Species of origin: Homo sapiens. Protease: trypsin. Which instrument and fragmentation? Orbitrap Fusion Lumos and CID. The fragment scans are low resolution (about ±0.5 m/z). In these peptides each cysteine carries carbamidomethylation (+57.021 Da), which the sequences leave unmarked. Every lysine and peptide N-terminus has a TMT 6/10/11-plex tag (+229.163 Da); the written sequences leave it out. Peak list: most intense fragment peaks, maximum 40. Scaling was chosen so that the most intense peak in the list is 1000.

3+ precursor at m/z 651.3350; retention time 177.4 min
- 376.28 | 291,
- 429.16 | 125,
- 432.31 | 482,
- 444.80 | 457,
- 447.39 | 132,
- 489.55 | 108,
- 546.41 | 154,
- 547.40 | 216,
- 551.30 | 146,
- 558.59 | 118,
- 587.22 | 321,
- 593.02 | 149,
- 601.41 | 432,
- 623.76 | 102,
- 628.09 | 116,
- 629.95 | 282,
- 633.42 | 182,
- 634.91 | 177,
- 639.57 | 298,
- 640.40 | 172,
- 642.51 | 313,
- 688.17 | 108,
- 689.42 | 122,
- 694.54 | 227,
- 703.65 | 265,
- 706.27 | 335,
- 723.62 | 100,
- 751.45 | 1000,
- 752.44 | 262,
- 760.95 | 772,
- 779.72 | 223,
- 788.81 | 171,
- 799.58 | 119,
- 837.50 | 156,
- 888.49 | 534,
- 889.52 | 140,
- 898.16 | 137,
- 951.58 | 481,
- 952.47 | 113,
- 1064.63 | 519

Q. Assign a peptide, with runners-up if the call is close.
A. FESLMNIHGFDLGSR - 0.99

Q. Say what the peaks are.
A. y7(2+) at 376.28 | y4 at 432.31 | y8(2+) at 444.80 | y5 at 547.40 | y10(2+) at 558.59 | b8(2+) at 601.41 | y11(2+) at 623.76 | b9(2+) at 629.95 | y6 or b10-H2O(2+) at 694.54 | b10(2+) at 703.65 | y7 at 751.45 | y7 13C at 752.44 | b11(2+) at 760.95 | y14(2+) at 788.81 | b5 at 837.50 | y8 at 888.49 | b6 at 951.58 | b6 13C at 952.47 | b7 at 1064.63

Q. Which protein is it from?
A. Mitogen-activated protein kinase 6 (MAPK6, Q16659), residues 5 to 19.

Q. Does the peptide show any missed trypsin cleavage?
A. No.

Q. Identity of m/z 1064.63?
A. m/z 1064.63: b7, the first 7 residues (FESLMNI), charge 1+.

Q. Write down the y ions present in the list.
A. y4, y5, y7, y8, y10, y11 and y14.